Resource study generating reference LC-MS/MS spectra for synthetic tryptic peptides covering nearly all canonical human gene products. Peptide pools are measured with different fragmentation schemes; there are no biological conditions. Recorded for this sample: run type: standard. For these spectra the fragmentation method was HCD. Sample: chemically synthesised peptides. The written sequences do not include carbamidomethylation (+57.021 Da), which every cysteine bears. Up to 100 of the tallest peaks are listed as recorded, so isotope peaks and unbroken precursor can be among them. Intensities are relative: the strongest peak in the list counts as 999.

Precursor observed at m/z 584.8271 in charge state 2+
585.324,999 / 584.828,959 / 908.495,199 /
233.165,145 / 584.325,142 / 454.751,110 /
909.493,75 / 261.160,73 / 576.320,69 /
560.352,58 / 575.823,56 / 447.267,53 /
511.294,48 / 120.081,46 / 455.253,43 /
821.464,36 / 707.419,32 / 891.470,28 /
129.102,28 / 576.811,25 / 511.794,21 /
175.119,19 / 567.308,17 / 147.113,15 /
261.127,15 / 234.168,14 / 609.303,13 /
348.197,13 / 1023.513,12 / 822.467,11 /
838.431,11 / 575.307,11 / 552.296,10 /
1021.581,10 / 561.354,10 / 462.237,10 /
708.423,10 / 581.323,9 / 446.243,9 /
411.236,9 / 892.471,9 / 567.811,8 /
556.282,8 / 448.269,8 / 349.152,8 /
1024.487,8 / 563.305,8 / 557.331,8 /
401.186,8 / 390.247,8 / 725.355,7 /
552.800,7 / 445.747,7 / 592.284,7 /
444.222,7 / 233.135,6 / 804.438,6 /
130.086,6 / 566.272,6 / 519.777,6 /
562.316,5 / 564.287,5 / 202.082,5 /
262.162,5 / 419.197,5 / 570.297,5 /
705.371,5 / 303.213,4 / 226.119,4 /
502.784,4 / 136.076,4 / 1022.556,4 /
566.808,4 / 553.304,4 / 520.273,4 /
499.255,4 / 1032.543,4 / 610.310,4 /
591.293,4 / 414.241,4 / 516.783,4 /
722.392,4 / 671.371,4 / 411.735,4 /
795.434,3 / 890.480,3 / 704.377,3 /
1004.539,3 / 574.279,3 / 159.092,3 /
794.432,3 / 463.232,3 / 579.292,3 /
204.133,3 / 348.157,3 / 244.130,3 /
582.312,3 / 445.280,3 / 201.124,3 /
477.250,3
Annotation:
175.119: y1 +R
303.213: y2 +K
390.247: y3 +S
447.267: y4 +G
560.352: y5 +L
707.419: y6 +F
821.464: y7 +N
411.236: y7^2+
908.495: y8 +S
454.751: y8^2+
1021.581: y9 +L
511.294: y9^2+
261.160: b2 +FL
348.197: b3 +S
462.237: b4 +N
609.303: b5 +F
722.392: b6 +L
804.438: y7-NH3
890.480: y8-H2O
891.470: y8-NH3
445.747: y8-H2O^2+
446.243: y8-NH3^2+
502.784: y9-NH3^2+
444.222: b4-H2O
591.293: b5-H2O
592.284: b5-NH3
704.377: b6-H2O
705.371: b6-NH3
233.165: a2
575.823: precursor-H2O^2+
576.320: precursor-NH3^2+
584.828: precursor^2+
201.124: LS internal
202.082: SN internal
349.152: SNF internal
120.081: immonium F
234.168: a2 iso1
262.162: b2 iso1
411.735: y7^2+ iso1
448.269: y4 iso1
455.253: y8^2+ iso1
511.794: y9^2+ iso1
561.354: y5 iso1
610.310: b5 iso1
708.423: y6 iso1
822.467: y7 iso1
892.471: y8-NH3 iso1
909.493: y8 iso1
Best hit: FLSNFLGSKR (confidence 99%)
Calculated monoisotopic mass: 1167.6400 Da
Error: -0.3 ppm
Explained intensity: 61%
Cleavages seen: 9 of 9
Observed mass: 1167.640 Da
Residues the ladder does not order: none